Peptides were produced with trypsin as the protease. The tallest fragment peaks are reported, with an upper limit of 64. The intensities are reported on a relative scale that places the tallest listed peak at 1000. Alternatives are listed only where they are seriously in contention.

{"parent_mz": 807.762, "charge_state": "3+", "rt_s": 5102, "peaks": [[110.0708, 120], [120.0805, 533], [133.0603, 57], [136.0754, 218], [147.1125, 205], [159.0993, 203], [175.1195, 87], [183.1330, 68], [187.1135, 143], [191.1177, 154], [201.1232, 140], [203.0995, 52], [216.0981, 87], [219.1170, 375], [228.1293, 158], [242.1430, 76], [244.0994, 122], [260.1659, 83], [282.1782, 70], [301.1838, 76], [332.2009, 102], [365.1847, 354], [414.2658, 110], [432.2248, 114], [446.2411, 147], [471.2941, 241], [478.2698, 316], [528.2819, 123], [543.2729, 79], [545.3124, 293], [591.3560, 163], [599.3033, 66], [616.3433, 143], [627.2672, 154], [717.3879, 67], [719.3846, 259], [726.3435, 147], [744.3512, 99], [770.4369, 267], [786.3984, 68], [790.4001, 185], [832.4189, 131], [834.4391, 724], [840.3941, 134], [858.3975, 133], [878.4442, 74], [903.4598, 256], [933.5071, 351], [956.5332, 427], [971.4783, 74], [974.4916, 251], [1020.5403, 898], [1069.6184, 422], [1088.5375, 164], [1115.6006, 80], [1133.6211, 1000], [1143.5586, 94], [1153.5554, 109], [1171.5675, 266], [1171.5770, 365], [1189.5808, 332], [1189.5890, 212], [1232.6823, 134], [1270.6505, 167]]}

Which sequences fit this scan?
FAINVATDAANTVLSVDQIIM(ox)AK
ID confidence: secure, 99%

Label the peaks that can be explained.
F immonium at 120.0805, y1 at 147.1125, a2 at 191.1177, y2-NH3 at 201.1232, internal-NT at 216.0981, b2 at 219.1170, b3 at 332.2009, y3 at 365.1847, b4 at 446.2411, y4 at 478.2698, b5-NH3 at 528.2819, b5 at 545.3124, y5 at 591.3560, b6 at 616.3433, b7 at 717.3879, y7-CH4SO at 770.4369, b8 at 832.4189, y7 at 834.4391, b9 at 903.4598, y8 at 933.5071, b10 at 974.4916, y9 at 1020.5403, y10-CH4SO at 1069.6184, b11 at 1088.5375, y10-H2O at 1115.6006, y10 at 1133.6211, b12-H2O at 1171.5770, b12 at 1189.5808, y11 at 1232.6823, b13-H2O at 1270.6505

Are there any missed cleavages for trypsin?
No site was missed.

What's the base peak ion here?
m/z 1133.6211 is y10: the last 10 residues (LSVDQIIMAK), charge 1+.

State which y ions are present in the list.
y1, y3, y4, y5, y7, y8, y9, y10 and y11.

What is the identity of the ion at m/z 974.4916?
m/z 974.4916 = b10; the first 10 residues (FAINVATDAA), charge 1+.